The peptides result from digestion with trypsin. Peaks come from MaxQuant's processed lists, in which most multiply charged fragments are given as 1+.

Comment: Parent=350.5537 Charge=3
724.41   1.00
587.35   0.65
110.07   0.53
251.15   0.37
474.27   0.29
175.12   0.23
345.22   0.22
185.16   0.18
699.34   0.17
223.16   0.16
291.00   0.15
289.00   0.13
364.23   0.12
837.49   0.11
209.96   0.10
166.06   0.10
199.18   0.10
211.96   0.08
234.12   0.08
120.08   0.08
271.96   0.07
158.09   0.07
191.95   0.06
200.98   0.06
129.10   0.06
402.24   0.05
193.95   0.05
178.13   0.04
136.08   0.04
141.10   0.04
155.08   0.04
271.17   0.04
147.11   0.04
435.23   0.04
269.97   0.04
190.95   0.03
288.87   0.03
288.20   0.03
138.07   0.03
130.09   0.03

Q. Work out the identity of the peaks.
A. 110.07 -> immonium H, 158.09 -> y(1)-NH3, 175.12 -> y(1), 185.16 -> a(2), 223.16 -> int. LH-CO, 251.15 -> int. LH, 271.17 -> y(2)-NH3, 288.20 -> y(2), 345.22 -> y(3), 364.23 -> int. LLH, 474.27 -> y(4), 587.35 -> y(5), 724.41 -> y(6), 837.49 -> y(7)

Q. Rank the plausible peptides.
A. {"VLLHLEGLR": "99%"}